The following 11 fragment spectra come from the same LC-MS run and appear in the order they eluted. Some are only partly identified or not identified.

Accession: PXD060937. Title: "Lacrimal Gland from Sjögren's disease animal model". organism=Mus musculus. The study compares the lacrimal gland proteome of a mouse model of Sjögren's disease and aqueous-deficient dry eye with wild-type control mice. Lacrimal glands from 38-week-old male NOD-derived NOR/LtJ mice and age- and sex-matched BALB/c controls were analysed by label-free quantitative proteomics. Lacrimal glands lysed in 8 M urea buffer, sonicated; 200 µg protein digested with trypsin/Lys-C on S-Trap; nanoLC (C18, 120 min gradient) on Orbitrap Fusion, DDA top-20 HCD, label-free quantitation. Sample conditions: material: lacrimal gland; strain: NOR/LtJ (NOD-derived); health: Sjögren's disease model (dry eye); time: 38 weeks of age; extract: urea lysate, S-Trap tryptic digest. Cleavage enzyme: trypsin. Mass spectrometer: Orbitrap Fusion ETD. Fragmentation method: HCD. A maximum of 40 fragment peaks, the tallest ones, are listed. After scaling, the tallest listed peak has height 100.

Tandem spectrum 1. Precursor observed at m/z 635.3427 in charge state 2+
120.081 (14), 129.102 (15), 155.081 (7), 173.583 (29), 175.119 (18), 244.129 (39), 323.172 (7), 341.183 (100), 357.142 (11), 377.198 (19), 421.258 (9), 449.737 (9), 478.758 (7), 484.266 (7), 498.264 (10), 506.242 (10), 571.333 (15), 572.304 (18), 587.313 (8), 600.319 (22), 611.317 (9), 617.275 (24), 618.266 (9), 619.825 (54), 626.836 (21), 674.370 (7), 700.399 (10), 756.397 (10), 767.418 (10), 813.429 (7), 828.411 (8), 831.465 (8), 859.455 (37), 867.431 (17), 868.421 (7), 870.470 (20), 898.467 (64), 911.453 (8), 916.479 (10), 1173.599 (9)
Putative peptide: no peptide assigned

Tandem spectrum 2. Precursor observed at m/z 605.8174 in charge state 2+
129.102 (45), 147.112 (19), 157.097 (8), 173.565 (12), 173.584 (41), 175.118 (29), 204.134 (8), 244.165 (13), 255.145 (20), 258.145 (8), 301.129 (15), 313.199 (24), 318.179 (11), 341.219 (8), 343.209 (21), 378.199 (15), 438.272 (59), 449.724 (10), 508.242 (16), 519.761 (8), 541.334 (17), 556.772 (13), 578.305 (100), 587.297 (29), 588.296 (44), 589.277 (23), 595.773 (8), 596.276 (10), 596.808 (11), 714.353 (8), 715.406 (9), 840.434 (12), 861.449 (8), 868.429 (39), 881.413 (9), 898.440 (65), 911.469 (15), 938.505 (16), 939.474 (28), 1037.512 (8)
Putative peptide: no confident match

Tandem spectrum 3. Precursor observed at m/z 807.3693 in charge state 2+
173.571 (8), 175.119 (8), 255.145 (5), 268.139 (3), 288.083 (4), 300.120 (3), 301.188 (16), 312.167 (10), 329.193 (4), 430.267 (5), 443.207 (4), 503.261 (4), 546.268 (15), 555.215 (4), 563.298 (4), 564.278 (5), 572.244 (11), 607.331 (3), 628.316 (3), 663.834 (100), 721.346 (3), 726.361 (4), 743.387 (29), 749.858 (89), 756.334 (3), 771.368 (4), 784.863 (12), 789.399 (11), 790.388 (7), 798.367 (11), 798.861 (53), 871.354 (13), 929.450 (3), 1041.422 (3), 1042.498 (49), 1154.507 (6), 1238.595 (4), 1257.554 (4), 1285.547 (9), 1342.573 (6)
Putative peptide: no reliable match

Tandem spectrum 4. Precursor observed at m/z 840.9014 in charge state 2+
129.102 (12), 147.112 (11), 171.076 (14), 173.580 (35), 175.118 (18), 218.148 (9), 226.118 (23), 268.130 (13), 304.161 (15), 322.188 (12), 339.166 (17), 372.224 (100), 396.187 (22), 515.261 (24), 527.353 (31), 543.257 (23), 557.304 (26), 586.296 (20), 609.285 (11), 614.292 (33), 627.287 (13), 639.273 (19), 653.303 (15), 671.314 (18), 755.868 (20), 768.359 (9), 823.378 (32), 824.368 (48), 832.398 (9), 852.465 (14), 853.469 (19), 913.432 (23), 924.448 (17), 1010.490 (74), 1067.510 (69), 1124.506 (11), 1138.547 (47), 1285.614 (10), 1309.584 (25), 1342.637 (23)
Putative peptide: unknown

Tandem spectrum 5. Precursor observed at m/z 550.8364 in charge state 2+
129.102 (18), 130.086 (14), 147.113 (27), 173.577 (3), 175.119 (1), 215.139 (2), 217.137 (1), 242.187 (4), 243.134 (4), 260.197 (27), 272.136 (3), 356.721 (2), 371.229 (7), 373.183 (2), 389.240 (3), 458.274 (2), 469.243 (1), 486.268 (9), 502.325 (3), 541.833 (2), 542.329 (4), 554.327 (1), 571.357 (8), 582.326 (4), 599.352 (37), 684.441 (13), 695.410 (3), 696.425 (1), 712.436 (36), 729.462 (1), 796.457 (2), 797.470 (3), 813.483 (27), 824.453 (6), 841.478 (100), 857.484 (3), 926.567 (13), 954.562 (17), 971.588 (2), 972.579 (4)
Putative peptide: SRLELLELK, very strong, 98%
Modified residues: none | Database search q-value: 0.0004 | Source protein: SH3 domain-containing protein 21 (Sh3d21, Q7TSG5) | Taxon: Mus musculus
Fragment annotation: 129.102 (y(1)-18), 130.086 (y(1)-17), 147.113 (y(1)), 215.139 (LE-28 internal), 242.187 (y(2)-18), 243.134 (LE internal), 260.197 (y(2)), 356.721 (b(6)(2+)), 371.229 (y(3)-18), 389.240 (y(3)), 458.274 (a(4)), 469.243 (b(4)-17), 486.268 (b(4)), 502.325 (y(4)), 541.833 (precursor-18(2+)), 542.329 (precursor-17(2+)), 571.357 (a(5)), 582.326 (b(5)-17), 599.352 (b(5)), 684.441 (a(6)), 695.410 (b(6)-17), 712.436 (b(6)), 813.483 (a(7)), 824.453 (b(7)-17), 841.478 (b(7)), 926.567 (a(8)), 954.562 (b(8))

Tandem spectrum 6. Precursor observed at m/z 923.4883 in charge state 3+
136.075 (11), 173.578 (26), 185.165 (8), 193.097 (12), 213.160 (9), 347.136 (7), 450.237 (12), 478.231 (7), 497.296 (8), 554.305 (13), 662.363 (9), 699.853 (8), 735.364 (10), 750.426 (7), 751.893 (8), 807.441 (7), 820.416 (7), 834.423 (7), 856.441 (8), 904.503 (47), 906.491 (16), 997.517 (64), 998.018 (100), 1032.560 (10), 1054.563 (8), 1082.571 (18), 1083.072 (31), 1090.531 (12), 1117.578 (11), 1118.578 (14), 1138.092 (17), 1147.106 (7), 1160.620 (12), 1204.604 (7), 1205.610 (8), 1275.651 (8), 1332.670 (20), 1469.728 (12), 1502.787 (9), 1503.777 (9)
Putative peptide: no peptide assigned

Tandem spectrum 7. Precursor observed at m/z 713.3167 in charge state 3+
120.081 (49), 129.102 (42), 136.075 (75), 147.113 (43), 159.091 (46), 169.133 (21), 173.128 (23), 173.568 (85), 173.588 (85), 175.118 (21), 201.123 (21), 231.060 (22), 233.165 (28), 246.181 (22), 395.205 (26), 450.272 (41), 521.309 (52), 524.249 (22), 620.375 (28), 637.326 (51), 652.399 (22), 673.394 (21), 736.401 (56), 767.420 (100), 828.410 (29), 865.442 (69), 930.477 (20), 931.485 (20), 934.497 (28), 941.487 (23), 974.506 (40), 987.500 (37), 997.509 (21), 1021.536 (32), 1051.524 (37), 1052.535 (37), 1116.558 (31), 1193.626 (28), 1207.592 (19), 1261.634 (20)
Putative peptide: not identified
Some peaks fit a peptide that may have been co-isolated: RPWLVDYGESGEQVAGFVK (3+, m/z 713.03): 147.113 (y(1)), 246.181 (y(2)), 450.272 (y(4)), 521.309 (y(5)), 620.375 (y(6)), 767.420 (b(6)), 930.477 (b(7)), 934.497 (y(9)), 987.500 (b(8)), 1021.536 (y(10)), 1207.592 (y(12))

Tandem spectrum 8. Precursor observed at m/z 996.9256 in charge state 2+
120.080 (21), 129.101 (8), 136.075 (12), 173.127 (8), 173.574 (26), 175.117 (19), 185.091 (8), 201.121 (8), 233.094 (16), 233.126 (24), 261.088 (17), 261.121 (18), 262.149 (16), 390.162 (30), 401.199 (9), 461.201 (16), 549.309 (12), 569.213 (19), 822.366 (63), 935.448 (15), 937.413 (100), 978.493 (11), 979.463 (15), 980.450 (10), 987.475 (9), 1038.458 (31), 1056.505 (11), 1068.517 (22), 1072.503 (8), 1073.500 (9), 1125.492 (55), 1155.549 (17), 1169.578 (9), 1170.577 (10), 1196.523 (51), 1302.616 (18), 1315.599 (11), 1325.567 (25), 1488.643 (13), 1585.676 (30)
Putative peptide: EMFPYEASTPTGISASC[+45.9877]R, very strong, 99%
Modified residues: methylthio (MMTS) blocking on C17 | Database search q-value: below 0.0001 | Source protein: Lamina-associated polypeptide 2, isoforms beta/delta/epsilon/gamma (Tmpo, Q61029) | Taxon: Mus musculus
Fragment annotation: 120.080 (immonium F), 136.075 (immonium Y), 175.117 (y(1)), 233.094 (a(2)), 233.126 (PY-28 internal), 261.088 (b(2)), 261.121 (PY internal), 390.162 (PYE internal), 461.201 (PYEA internal), 569.213 (y(5)), 937.413 (y(9)), 1038.458 (y(10)), 1125.492 (y(11)), 1196.523 (y(12)), 1325.567 (y(13)), 1488.643 (y(14)), 1585.676 (y(15))
Looks chimeric with: SLEAYLNQHLPGFGSDSR (2+, m/z 995.98): 201.121 (b(2)), 262.149 (y(2)), 401.199 (b(4)), 822.366 (y(8)), 935.448 (y(9)), 1056.505 (b(9)), 1072.503 (y(10)), 1169.578 (b(10))

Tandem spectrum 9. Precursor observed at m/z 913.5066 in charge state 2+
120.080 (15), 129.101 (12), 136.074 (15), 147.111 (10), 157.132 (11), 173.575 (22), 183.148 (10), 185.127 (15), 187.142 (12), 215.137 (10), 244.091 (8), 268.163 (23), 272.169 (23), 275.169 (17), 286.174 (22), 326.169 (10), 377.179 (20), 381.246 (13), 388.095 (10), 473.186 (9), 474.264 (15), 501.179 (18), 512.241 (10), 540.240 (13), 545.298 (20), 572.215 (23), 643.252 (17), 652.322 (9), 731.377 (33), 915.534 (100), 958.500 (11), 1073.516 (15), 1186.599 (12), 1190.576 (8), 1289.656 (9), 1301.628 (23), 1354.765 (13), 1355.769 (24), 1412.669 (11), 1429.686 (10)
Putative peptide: none found

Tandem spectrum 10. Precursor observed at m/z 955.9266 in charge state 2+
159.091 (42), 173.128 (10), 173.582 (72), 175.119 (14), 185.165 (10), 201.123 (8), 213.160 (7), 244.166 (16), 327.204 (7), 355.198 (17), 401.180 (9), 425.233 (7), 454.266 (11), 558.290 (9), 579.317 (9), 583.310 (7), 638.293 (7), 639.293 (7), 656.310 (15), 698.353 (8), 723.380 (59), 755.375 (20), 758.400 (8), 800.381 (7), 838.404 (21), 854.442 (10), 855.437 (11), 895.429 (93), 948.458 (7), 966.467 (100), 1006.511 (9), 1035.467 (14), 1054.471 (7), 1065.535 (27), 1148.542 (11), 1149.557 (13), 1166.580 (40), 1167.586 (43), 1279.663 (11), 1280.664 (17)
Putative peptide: VLDAC[+45.9877]SQLC[+45.9877]QSLAQDPK, strong, 90%
Modified residues: methylthio (MMTS) blocking on C5 and methylthio (MMTS) blocking on C9 | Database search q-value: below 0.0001 | Source protein: Predicted gene 12887 (Gm12887, B1AVM1) | Taxon: Mus musculus
Fragment annotation: 185.165 (a(2)), 213.160 (b(2)), 244.166 (y(2)), 558.290 (y(5)), 758.400 (y(7)), 1035.467 (y(9)), 1148.542 (y(10))

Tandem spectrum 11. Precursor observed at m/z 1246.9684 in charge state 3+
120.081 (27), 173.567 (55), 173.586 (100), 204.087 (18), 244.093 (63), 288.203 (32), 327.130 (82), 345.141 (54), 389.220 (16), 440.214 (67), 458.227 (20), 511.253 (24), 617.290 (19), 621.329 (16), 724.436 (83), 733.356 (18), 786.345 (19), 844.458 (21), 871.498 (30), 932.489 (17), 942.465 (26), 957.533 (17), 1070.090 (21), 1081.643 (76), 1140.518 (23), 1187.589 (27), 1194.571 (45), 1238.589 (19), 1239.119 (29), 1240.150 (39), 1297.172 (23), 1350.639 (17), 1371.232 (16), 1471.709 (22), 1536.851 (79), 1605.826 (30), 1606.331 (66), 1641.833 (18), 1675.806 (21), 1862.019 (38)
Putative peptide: DQTIAPSSSLFNPEDFKPLDPTQEPIFPPELLR, strong, 90%
Modified residues: none | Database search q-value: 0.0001 | Source protein: Xanthine dehydrogenase/oxidase (Xdh, Q00519) | Taxon: Mus musculus
Fragment annotation: 120.081 (immonium F), 244.093 (b(2)), 288.203 (y(2)), 327.130 (b(3)-18), 345.141 (b(3)), 440.214 (b(4)-18), 458.227 (b(4)), 511.253 (b(5)-18), 617.290 (PEDFK internal), 724.436 (y(6)), 871.498 (y(7)), 1081.643 (y(9)), 1536.851 (y(13)), 1605.826 (y(28)(2+)), 1606.331 (y(28)(2+) iso1), 1862.019 (y(16))